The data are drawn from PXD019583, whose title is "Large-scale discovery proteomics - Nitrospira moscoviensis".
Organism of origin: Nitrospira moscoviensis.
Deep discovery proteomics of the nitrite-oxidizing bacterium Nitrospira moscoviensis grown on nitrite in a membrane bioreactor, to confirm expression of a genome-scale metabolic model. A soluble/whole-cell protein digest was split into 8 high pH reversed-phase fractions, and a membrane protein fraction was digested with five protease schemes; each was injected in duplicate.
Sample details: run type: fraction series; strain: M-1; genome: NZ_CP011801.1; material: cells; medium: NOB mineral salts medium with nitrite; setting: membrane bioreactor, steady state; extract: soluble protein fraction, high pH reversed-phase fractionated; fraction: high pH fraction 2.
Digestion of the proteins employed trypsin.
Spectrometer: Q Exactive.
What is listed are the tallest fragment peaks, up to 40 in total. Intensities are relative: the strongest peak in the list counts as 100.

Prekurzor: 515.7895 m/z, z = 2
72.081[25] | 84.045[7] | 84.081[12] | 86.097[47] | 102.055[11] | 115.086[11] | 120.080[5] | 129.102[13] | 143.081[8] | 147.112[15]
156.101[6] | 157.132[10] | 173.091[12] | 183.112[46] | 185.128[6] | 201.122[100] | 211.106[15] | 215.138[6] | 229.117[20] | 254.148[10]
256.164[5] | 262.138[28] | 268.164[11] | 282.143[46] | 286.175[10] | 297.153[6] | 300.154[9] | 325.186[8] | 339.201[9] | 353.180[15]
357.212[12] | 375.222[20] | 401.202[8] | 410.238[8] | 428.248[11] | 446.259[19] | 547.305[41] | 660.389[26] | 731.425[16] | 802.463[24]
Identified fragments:
| m/z | ion |
|---|---|
| 201.122 | a_2 |
| 86.097 | imm. L/I |
| 282.143 | b_3-18 |
| 547.305 | y_5 |
| 262.138 | y_2 |
| 660.389 | y_6 |
| 72.081 | imm. V |
| 802.463 | y_8 |
| 229.117 | b_2 |
| 375.222 | y_3 |
| 446.259 | y_4 |
| 731.425 | y_7 |
| 353.180 | b_4-18 |
| 211.106 | b_2-18 |
| 147.112 | y_1 |
| 129.102 | y_1-18 |
| 84.081 | imm. K-17 |
| 357.212 | y_3-18 |
| 173.091 | int TA |
| 428.248 | y_4-18 |
| 268.164 | int AIT-18 |
| 102.055 | a_1 |
| 115.086 | int AA-28 |
| 157.132 | int AI-28 |
| 286.175 | int AIT |
| 300.154 | b_3 |
| 143.081 | int AA |
| 401.202 | int TALD |
| 84.045 | imm. E-18 |
| 185.128 | int AI |
| 215.138 | int IT |
| 256.164 | int AAI |
Candidate sequences:
  EVAAITALDK (near certain, 99%)
Modified residues: none
Molecular formula: C45H79N11O16
Monoisotopic mass: 1029.5706 Da
Precursor mass error: -6.0 ppm
Bond coverage: 8 of 9
Species: Nitrospira moscoviensis
Residues the ladder does not order: E1-V2